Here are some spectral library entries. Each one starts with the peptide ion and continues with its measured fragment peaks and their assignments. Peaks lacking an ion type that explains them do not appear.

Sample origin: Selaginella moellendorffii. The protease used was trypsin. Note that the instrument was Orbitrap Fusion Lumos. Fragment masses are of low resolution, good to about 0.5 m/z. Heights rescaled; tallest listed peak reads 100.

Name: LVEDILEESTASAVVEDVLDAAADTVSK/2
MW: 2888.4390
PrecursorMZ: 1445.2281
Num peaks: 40
620.7 8 y6
691.5 10 y7
762.8 8 y8
877.8 17 y9
941.7 15 b8
990.8 15 y10
991.7 7 y10+i
1089.9 14 y11
1091.0 7 y11+i
1111.8 7 b10-18
1182.8 20 b11-18
1183.7 14 b11-18+i
1200.8 15 b11
1201.9 13 b11+i
1204.8 25 y12
1205.9 16 y12+i
1269.9 9 b12-18
1288.0 10 b12
1289.0 6 b12+i
1334.0 41 y13
1334.9 36 y13+i
1358.9 9 b13
1433.0 91 y14
1434.2 24 y14+i
1458.1 8 b14
1532.1 63 y15
1533.1 30 y15+i
1539.1 8 b15-18
1557.2 9 b15
1603.2 39 y16
1604.1 15 y16+i
1686.0 9 b16
1690.2 100 y17
1691.2 65 y17+i
1761.3 26 y18
1762.3 18 y18+i
1862.3 15 y19
1949.3 30 y20
1950.3 19 y20+i
1996.3 7 b19-17
Conf.: 99%

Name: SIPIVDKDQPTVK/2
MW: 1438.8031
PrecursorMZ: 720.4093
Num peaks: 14
444.4 3 y4
554.6 4 y5-18
572.5 5 y5
573.5 2 y5+i
620.6 100 y11^2
687.6 4 y6
711.1 25 prec-18^2
815.7 3 y7
816.8 2 y7+i
868.8 7 b8
930.8 5 y8
1029.8 6 y9
1030.9 3 y9+i
1240.0 3 y11
Conf.: 99%

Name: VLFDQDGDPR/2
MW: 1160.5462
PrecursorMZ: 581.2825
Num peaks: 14
272.3 56 y2
444.4 23 y4
475.5 25 b4
559.6 21 y5
560.7 10 y5+i
687.5 11 y6
701.6 13 b6-17
757.5 10 b7-18
775.5 18 b7
802.6 17 y7
890.6 100 b8
891.6 43 b8+i
949.6 47 y8
950.6 18 y8+i
Conf.: 99%